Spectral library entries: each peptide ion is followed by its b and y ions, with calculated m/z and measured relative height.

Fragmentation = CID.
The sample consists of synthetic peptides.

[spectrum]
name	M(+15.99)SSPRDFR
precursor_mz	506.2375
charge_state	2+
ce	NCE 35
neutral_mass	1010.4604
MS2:
175.119 | 2 <y_1>
235.075 | 1 <b_2>
288.134 | 1 <b_5 2+>
297.161 | 1 <y_4 2+>
322.107 | 100 <b_3>
322.187 | 100 <y_2>
345.647 | 1 <b_6 2+>
345.688 | 1 <y_5 2+>
389.204 | 1 <y_6 2+>
419.159 | 1 <b_4>
419.182 | 1 <b_7 2+>
432.720 | 1 <y_7 2+>
437.214 | 1 <y_3>
575.261 | 1 <b_5>
593.315 | 1 <y_4>
690.288 | 89 <b_6>
690.368 | 89 <y_5>
777.400 | 1 <y_6>
837.356 | 1 <b_7>
864.432 | 1 <y_7>

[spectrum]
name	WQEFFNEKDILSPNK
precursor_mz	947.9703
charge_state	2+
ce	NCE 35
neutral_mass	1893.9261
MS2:
261.156 | 1 <y_2>
315.145 | 14 <b_2>
358.208 | 65 <y_3>
444.188 | 23 <b_3>
445.241 | 67 <y_4>
522.290 | 1 <y_9 2+>
555.256 | 2 <b_8 2+>
558.325 | 26 <y_5>
579.312 | 2 <y_10 2+>
591.256 | 8 <b_4>
612.770 | 2 <b_9 2+>
652.846 | 4 <y_11 2+>
669.312 | 3 <b_10 2+>
671.409 | 54 <y_6>
725.854 | 2 <b_11 2+>
726.380 | 24 <y_12 2+>
738.325 | 11 <b_5>
769.370 | 12 <b_12 2+>
786.436 | 45 <y_7>
790.901 | 74 <y_13 2+>
852.367 | 11 <b_6>
854.931 | 22 <y_14 2+>
874.918 | 5 <b_14 2+>
914.531 | 50 <y_8>
981.410 | 15 <b_7>
1043.573 | 30 <y_9>
1109.505 | 10 <b_8>
1157.616 | 70 <y_10>
1224.532 | 50 <b_9>
1304.684 | 66 <y_11>
1337.616 | 40 <b_10>
1450.700 | 77 <b_11>
1451.753 | 100 <y_12>
1537.732 | 87 <b_12>
1580.796 | 64 <y_13>
1634.785 | 1 <b_13>
1708.854 | 1 <y_14>
1748.828 | 2 <b_14>

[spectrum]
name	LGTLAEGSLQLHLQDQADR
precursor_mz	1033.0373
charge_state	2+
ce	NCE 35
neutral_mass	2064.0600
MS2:
290.146 | 1 <y_2>
361.183 | 5 <y_3>
385.245 | 2 <b_4>
456.282 | 3 <b_5>
489.242 | 47 <y_4>
548.281 | 1 <y_9 2+>
585.324 | 5 <b_6>
604.269 | 27 <y_5>
612.310 | 3 <y_10 2+>
642.346 | 5 <b_7>
667.377 | 12 <b_13 2+>
712.368 | 5 <y_12 2+>
729.378 | 4 <b_8>
731.407 | 5 <b_14 2+>
732.327 | 40 <y_6>
740.879 | 9 <y_13 2+>
788.920 | 4 <b_15 2+>
805.400 | 15 <y_14 2+>
840.919 | 23 <y_15 2+>
842.462 | 15 <b_9>
845.411 | 80 <y_7>
852.949 | 4 <b_16 2+>
888.468 | 4 <b_17 2+>
897.461 | 22 <y_16 2+>
945.981 | 4 <b_18 2+>
947.984 | 15 <y_17 2+>
970.520 | 13 <b_10>
976.495 | 12 <y_18 2+>
982.470 | 100 <y_8>
1083.604 | 12 <b_11>
1095.554 | 53 <y_9>
1220.663 | 45 <b_12>
1223.613 | 40 <y_10>
1333.747 | 45 <b_13>
1336.697 | 29 <y_11>
1423.729 | 15 <y_12>
1461.806 | 25 <b_14>
1480.750 | 47 <y_13>
1576.833 | 42 <b_15>
1609.793 | 18 <y_14>
1680.830 | 14 <y_15>
1704.891 | 10 <b_16>
1775.929 | 4 <b_17>
1793.914 | 2 <y_16>
1890.956 | 25 <b_18>

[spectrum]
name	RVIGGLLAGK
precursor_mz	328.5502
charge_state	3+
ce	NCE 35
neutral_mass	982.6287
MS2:
138.089 | 1 <y_3 2+>
147.113 | 7 <y_1>
185.134 | 8 <b_3 2+>
194.631 | 44 <y_4 2+>
204.134 | 16 <y_2>
213.645 | 4 <b_4 2+>
242.156 | 8 <b_5 2+>
251.173 | 10 <y_5 2+>
256.177 | 9 <b_2>
275.171 | 69 <y_3>
279.684 | 8 <y_6 2+>
298.698 | 45 <b_6 2+>
308.195 | 13 <y_7 2+>
355.240 | 100 <b_7 2+>
364.737 | 4 <y_8 2+>
369.261 | 9 <b_3>
388.255 | 95 <y_4>
390.758 | 46 <b_8 2+>
414.271 | 3 <y_9 2+>
426.282 | 9 <b_4>
483.304 | 52 <b_5>
501.340 | 3 <y_5>
558.361 | 4 <y_6>
596.388 | 64 <b_6>
615.382 | 6 <y_7>
709.472 | 1 <b_7>

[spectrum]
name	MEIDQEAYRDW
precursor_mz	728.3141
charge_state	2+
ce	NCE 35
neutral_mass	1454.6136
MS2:
205.097 | 2 <y_1>
261.090 | 39 <b_2>
320.124 | 29 <y_2>
374.174 | 19 <b_3>
420.188 | 1 <y_6 2+>
476.225 | 100 <y_3>
484.217 | 3 <y_7 2+>
489.201 | 23 <b_4>
541.731 | 2 <y_8 2+>
568.756 | 7 <b_9 2+>
598.273 | 28 <y_9 2+>
617.260 | 31 <b_5>
626.269 | 98 <b_10 2+>
639.289 | 81 <y_4>
662.794 | 11 <y_10 2+>
710.326 | 98 <y_5>
746.303 | 15 <b_6>
817.340 | 26 <b_7>
839.368 | 52 <y_6>
967.427 | 40 <y_7>
980.403 | 37 <b_8>
1082.454 | 59 <y_8>
1136.504 | 73 <b_9>
1195.538 | 49 <y_9>
1251.531 | 36 <b_10>
1324.580 | 4 <y_10>

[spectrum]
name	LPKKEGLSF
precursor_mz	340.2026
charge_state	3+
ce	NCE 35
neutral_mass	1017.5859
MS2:
166.086 | 22 <y_1>
170.123 | 1 <b_3 2+>
211.144 | 2 <b_2>
234.171 | 1 <b_4 2+>
253.118 | 4 <y_2>
298.692 | 1 <b_5 2+>
327.203 | 3 <b_6 2+>
339.239 | 1 <b_3>
340.684 | 1 <y_6 2+>
366.202 | 1 <y_3>
383.745 | 7 <b_7 2+>
404.732 | 3 <y_7 2+>
423.224 | 1 <y_4>
427.261 | 98 <b_8 2+>
453.258 | 100 <y_8 2+>
467.334 | 1 <b_4>
552.266 | 1 <y_5>
596.377 | 1 <b_5>
653.398 | 1 <b_6>
680.361 | 1 <y_6>
766.482 | 1 <b_7>
808.456 | 1 <y_7>